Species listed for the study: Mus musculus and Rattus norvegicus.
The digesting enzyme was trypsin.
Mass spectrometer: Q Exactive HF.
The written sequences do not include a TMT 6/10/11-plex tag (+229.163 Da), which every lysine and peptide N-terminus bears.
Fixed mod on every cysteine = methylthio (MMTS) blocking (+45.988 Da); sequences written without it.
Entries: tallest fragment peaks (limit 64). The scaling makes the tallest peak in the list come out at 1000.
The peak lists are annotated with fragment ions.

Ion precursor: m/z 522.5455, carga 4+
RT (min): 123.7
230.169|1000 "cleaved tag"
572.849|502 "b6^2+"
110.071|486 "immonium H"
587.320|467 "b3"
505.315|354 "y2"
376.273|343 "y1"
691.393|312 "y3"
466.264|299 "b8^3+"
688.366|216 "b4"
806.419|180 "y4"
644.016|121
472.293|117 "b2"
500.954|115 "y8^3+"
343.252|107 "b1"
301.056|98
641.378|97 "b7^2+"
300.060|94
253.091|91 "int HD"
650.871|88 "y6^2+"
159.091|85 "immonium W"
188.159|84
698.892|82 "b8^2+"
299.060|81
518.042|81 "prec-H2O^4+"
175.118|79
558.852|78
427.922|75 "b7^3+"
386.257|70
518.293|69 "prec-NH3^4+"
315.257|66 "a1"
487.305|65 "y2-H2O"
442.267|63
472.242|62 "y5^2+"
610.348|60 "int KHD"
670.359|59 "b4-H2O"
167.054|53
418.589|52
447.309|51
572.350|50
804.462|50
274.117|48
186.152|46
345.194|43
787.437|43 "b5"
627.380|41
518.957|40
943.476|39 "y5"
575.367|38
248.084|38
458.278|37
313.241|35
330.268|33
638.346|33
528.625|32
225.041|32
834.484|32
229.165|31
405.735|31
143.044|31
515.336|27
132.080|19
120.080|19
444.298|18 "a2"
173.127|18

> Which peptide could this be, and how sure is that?
LEDTVKHDWEK 99%

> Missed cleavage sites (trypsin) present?
1 in total, after K6.